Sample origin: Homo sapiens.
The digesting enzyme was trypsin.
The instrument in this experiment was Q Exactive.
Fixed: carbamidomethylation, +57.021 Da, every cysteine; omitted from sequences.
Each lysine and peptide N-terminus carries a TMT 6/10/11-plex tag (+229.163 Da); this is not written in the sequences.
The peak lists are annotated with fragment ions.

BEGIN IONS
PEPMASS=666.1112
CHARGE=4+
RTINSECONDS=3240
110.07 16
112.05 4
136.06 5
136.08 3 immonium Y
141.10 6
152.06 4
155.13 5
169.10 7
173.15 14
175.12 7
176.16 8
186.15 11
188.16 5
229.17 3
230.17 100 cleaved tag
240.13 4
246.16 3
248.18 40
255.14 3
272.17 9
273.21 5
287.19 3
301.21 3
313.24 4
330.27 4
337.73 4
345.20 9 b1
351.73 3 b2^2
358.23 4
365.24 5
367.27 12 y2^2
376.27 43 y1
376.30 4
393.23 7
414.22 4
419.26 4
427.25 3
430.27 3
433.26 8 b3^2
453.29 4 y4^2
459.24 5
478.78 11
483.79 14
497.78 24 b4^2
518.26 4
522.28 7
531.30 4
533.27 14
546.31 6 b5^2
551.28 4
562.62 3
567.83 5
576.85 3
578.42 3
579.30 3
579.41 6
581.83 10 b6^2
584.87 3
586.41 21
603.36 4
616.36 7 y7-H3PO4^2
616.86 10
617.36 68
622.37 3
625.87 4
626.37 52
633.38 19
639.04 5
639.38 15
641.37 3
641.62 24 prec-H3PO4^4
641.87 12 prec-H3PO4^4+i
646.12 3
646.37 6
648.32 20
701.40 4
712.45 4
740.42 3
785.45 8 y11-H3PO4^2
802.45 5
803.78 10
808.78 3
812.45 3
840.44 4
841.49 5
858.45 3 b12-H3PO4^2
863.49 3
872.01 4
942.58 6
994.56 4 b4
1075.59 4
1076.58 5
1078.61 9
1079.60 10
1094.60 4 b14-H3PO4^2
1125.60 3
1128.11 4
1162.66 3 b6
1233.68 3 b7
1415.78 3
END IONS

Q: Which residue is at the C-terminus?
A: Lysine, i.e. K.

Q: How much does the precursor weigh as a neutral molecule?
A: 2660.416 Da, found by subtracting 1.00728 from the m/z and multiplying the difference by 4.

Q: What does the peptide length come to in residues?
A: Residues: 15.

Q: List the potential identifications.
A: DKYEPAAVS(+79.97)EQGDKK 99%

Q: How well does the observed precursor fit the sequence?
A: Compared with the calculated m/z (666.1131), the error amounts to -2.9 ppm.